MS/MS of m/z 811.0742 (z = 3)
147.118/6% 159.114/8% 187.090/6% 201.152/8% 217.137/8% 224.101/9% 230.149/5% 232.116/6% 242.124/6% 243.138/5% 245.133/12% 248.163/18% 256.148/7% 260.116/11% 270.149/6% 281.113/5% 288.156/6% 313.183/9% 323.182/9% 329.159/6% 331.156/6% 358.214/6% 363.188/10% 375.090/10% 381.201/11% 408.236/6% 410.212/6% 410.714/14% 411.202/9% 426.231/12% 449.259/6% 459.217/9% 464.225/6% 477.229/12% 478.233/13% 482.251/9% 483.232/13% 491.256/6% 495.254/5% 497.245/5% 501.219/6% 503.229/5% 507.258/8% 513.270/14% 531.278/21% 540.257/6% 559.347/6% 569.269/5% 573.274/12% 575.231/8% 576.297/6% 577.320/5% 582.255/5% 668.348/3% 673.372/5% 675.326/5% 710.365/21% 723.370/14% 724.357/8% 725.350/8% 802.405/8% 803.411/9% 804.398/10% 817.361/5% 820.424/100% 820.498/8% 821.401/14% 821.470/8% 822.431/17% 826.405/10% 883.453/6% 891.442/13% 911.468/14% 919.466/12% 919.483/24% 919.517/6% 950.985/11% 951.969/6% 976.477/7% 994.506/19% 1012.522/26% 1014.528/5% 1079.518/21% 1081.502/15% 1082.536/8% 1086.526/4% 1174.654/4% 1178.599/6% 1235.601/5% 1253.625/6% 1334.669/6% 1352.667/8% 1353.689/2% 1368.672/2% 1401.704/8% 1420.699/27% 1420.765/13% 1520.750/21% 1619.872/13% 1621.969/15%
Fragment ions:
mz,ion
248.163,y2
363.188,y3
477.229,y4
576.297,y5
723.370,y6
820.424,y7
410.714,y7++
919.483,y8
1079.518,y9
540.257,y9++
1178.599,y10
1520.750,y14
950.985,y17++
331.156,b4
531.278,b6
911.468,b9
1012.522,b10
1253.625,b13
1352.667,b14
230.149,y2-H2O
459.217,y4-H2O
802.405,y7-H2O
1401.704,y13-H2O
426.231,b5-H2O
513.270,b6-H2O
994.506,b10-H2O
1235.601,b13-H2O
1334.669,b14-H2O
159.114,a2
288.156,SLS internal
Candidate peptides:
1. SVGSLSPPWTPGSVC[Carbamidomethyl]VPFVNDTK, probability 0.99
Elemental formula: C109H167N27O34S
Precursor mass error: +4.9 ppm
Cleavages seen: 13 of 22
Observed mass: 2430.201 Da
Residues whose order the peaks leave open: S1-S4, L5-S6, P7-W9, P11-S13, T22-K23

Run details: Sampled organism(s): Schistosoma haematobium. Sample conditions: run type: fraction series; strain: Egyptian strain; extract: OFFGEL fraction, trypsin digest; fraction: 10. Protease used: trypsin. MS instrument: TripleTOF 5600.